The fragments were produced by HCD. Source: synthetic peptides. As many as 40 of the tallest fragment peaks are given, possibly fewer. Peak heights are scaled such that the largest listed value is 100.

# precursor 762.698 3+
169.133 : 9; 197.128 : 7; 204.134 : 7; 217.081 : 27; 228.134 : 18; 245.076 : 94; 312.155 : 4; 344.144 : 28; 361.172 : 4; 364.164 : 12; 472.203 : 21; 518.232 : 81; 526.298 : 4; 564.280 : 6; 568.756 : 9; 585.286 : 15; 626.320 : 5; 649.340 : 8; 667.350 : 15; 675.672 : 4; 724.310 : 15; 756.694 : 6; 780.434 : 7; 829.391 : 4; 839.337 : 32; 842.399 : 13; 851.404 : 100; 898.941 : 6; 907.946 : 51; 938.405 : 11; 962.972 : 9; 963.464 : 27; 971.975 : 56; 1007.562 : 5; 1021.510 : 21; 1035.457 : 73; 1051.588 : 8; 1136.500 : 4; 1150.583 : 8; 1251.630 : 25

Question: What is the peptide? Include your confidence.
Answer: DEVQLPRGPSATPVDC(cam)SLC(cam)GK (prob. 0.99)

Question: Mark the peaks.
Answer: 169.133 int(PV-CO), 197.128 int(PV), 204.134 y2+, 217.081 a2+, 228.134 int(VQ), 245.076 b2+, 312.155 int(PVD), 344.144 b3+, 364.164 y3+, 472.203 b4+, 518.232 y9++, 564.280 y5+, 568.756 y10++, 585.286 b5+, 626.320 b12++, 724.310 y6+, 756.694 parent-H2O+++, 839.337 y7+, 842.399 y16-H2O++, 851.404 y16++, 898.941 y17-H2O++, 907.946 y17++, 938.405 y8+, 962.972 y18-H2O++, 963.464 y18-NH3++, 971.975 y18++, 1021.510 y19++, 1035.457 y9+, 1136.500 y10+, 1150.583 b11+, 1251.630 b12+

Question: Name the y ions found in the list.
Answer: y2, y3, y5, y6, y7, y8, y9, y10, y16, y17, y18 and y19.

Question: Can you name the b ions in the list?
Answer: b2, b3, b4, b5, b11 and b12.